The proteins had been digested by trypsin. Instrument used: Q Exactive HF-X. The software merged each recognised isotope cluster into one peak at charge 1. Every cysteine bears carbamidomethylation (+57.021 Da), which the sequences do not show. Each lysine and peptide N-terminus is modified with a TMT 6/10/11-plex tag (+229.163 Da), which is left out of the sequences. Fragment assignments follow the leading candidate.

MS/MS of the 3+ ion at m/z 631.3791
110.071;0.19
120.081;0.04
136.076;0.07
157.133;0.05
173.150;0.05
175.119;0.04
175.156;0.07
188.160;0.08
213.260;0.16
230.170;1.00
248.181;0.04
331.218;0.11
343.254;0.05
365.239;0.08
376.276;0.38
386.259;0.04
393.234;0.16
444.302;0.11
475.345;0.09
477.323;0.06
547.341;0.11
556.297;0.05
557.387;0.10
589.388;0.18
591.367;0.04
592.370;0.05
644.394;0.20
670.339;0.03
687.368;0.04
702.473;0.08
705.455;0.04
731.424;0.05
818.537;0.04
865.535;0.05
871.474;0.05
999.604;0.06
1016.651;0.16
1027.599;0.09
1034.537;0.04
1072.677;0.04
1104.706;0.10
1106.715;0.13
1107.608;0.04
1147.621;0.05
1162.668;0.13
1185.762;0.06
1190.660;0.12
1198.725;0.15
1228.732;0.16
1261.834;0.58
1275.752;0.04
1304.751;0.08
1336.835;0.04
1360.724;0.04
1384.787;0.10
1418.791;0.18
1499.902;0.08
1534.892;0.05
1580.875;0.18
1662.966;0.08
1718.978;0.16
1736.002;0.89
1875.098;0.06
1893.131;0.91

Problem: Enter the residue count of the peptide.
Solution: Residue count: 9.

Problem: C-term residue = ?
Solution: Lysine (K)

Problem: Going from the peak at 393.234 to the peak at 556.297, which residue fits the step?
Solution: The gap is 163.063, which matches tyrosine (Y), residue mass 163.063.

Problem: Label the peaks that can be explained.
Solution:
y1 +K: 376.276
y2 +V: 475.345
y3 +N: 589.388
y4 +I: 702.473
y5 +Y: 865.535
y7 +NK: 1336.835
y8 +Y: 1499.902
b1 +Y: 393.234
b2 +Y: 556.297
b3 +N: 670.339
b4 +K: 1027.599
b5 +Y: 1190.660
a1: 365.239
a4: 999.604
a5: 1162.668
Y immonium: 136.076
intact tag: 230.170

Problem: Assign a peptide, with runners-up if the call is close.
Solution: YYNKYINVK (prob. 99%)

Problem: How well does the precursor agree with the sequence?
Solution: The m/z calculates to 631.3798, so the error is -1.1 ppm.

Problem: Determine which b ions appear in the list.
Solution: b1, b2, b3, b4 and b5.

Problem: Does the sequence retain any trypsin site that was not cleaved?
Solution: Number missed: 1, directly after K4.